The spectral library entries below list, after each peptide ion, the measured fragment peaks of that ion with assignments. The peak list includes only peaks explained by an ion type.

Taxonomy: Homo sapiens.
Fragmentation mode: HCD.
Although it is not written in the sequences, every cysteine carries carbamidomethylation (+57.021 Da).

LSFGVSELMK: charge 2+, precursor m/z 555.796
120.081	100	F immonium
129.102	31	y1-H2O
130.087	8	y1-NH3
147.113	12	y1
173.129	29	a2
183.113	7	b2-H2O
201.123	24	b2
205.097	5	FG internal
207.113	11	SF-CO internal
235.108	6	SF internal
278.152	9	y2
391.236	8	y3
607.312	24	y5
706.372	8	y6
763.399	67	y7
910.466	41	y8
997.500	28	y9
P(correct): 0.99

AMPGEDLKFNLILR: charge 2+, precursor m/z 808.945
120.081	7	F immonium
127.087	17	PG-CO internal
155.082	14	PG internal
158.093	1	y1-NH3
175.090	8	a2
175.119	17	y1
187.071	1	GE internal
203.085	1	b2
227.175	1	LI internal
245.079	2	ED internal
284.125	15	PGE internal
288.204	7	y2
302.099	5	GED internal
375.201	2	FNL internal
399.151	44	PGED internal
401.288	7	y3
488.287	2	FNLI internal
512.237	11	PGEDL internal
514.371	5	y4
621.864	2	y10-H2O²⁺
628.412	19	y5
630.873	2	y10²⁺
640.331	12	PGEDLK internal
659.381	9	y11²⁺
698.904	2	y12-H2O²⁺
699.397	8	y12-NH3²⁺
707.907	100	y12²⁺
773.431	2	y13²⁺
775.484	65	y6
886.555	2	y7-NH3
903.580	40	y7
1016.664	30	y8
1131.689	13	y9
1317.754	6	y11
1318.752	7	y11 iso1
1414.814	16	y12
P(correct): 0.99

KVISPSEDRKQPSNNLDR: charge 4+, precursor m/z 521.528
175.119	16	y1
211.143	9	b2-NH3
228.170	4	b2
290.145	8	y2
300.192	2	VIS internal
323.242	2	b3-H2O
341.253	3	b3
403.229	11	y3
408.205	13	y7²⁺
409.889	8	y10³⁺
428.285	2	b4
448.232	18	y11³⁺
484.928	3	b13³⁺
500.245	3	y4-NH3
517.019	8	precursor-H2O⁴⁺
517.272	94	y4
552.608	100	y14³⁺
581.619	60	y15³⁺
619.314	46	y16³⁺
626.341	2	b11-NH3²⁺
631.317	18	y5
634.855	6	b11²⁺
652.338	27	y17³⁺
671.849	6	y11²⁺
718.358	7	y6
736.360	4	y12²⁺
736.868	7	y12²⁺ iso1
779.878	13	y13²⁺
815.399	16	y7
819.899	4	y14-NH3²⁺
828.406	50	y14²⁺
862.914	8	y15-H2O²⁺
871.924	48	y15²⁺
928.450	4	y16²⁺
P(correct): 0.99

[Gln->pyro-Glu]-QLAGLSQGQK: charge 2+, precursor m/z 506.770
129.101	50	y1-H2O
130.085	26	y1-NH3
147.111	37	y1
197.126	13	a2
225.122	5	b2
257.159	4	y2-H2O
258.142	8	y2-NH3
268.163	21	a3
275.169	24	y2
279.131	10	b3-NH3
296.158	53	b3
315.164	4	y3-NH3
325.184	8	a4
330.684	4	y6²⁺
332.189	20	y3
353.178	40	b4
401.173	5	SQGQ internal
442.234	4	y4-H2O
443.220	13	y4-NH3
460.247	7	y4
530.250	12	y5-NH3
547.279	100	y5
660.362	13	y6
717.383	29	y7
788.419	6	y8
P(correct): 0.99

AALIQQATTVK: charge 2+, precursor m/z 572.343
101.072	7	Q immonium
115.087	21	a2
129.103	11	y1-H2O
130.087	11	y1-NH3
143.082	33	b2
147.113	21	y1
157.134	4	AL-CO internal
185.129	5	AL internal
199.181	37	LI-CO internal
200.104	2	QA internal
227.176	11	LI internal
228.172	2	a3
242.150	11	IQ internal
246.182	10	y2
256.166	100	b3
257.126	5	QQ internal
298.213	2	ALI internal
328.162	2	QQA internal
341.255	11	a4
347.229	12	y3
355.236	3	LIQ internal
369.250	9	b4
370.210	2	IQQ internal
379.215	13	y7-H2O²⁺
388.220	7	y7²⁺
429.208	2	QQAT internal
436.249	3	y8-NH3²⁺
444.762	7	y8²⁺
448.277	15	y4
497.310	2	b5
519.315	20	y5
629.365	4	y6-H2O
630.347	9	y6-NH3
647.373	35	y6
757.423	11	y7-H2O
758.407	35	y7-NH3
775.432	82	y7
871.491	3	y8-NH3
888.516	47	y8
1001.601	13	y9
P(correct): 0.99